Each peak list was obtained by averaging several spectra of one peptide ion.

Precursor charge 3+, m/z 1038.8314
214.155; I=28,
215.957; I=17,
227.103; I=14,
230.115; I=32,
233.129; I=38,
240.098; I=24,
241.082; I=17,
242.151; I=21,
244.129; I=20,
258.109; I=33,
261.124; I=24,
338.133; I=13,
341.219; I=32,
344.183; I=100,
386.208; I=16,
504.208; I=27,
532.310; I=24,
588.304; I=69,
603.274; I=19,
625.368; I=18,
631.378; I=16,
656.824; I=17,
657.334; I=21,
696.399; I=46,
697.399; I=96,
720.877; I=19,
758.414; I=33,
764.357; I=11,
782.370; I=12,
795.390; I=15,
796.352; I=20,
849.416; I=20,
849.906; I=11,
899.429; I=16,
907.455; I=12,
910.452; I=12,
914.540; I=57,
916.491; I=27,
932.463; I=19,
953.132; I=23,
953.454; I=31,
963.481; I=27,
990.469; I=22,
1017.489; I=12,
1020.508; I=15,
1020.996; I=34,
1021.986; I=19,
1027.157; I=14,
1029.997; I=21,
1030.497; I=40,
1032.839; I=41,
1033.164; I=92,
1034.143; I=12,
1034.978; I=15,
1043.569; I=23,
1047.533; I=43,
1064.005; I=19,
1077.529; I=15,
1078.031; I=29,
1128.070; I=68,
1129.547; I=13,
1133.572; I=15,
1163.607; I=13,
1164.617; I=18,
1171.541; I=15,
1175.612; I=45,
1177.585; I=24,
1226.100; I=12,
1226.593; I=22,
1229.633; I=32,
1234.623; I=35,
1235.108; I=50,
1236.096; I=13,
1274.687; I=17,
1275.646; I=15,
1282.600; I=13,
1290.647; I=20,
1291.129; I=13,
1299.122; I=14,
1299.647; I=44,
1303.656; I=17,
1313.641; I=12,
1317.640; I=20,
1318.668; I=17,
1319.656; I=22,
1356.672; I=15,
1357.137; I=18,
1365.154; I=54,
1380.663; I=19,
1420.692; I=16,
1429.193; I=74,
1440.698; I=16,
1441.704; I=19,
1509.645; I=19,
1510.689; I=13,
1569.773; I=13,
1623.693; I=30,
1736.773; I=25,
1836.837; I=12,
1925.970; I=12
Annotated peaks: 230.115 (a2) | 240.098 (b2-H2O) | 241.082 (b2-NH3) | 242.151 (internal ALG) | 244.129 (internal GSV) | 258.109 (b2) | 338.133 (b3-NH3) | 504.208 (internal PYEN) | 588.304 (y11++) | 603.274 (internal PYENV) | 720.877 (y13++) | 849.416 (y15++) | 849.906 (y15++ M+1) | 932.463 (y8) | 953.132 (y25+++) | 953.454 (y25+++ M+1) | 963.481 (y17++) | 990.469 (b17-NH3++) | 1020.996 (y18++) | 1032.839 (parent-H2O+++) | 1033.164 (parent-NH3+++) | 1077.529 (y19++) | 1078.031 (y19++ M+1) | 1128.070 (y20++) | 1171.541 (b10-H2O) | 1175.612 (y11) | 1177.585 (y21++) | 1226.100 (y22-NH3++) | 1226.593 (y22-NH3++ M+1) | 1234.623 (y22++) | 1235.108 (y22++ M+1) | 1290.647 (y23-NH3++) | 1291.129 (y23-NH3++ M+1) | 1299.122 (y23++) | 1303.656 (y12) | 1313.641 (b23++) | 1380.663 (y24++) | 1420.692 (y25-NH3++) | 1429.193 (y25++) | 1440.698 (y13) | 1441.704 (y13 M+1) | 1925.970 (y17)
Interpretation: QEPYENVTLDVEEQHQGSVMQALGERK
Confidence in the match: high, 99%
Runners-up: none
Chemical formula: C131H208N38O48S; Calculated mass: 3113.4724 Da; Cleavages seen: 15 of 26; Protein: Large ribosomal subunit assembly factor BipA (bipA, P0DTT0); Location: 397-423; Organism: Escherichia coli; Stretches of unproven order: Q1-E2, V11-E12, E13-Q14, G17-V19, M20-L23, G24-K27

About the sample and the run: Organism(s): Escherichia coli. Fragmentation used: HCD.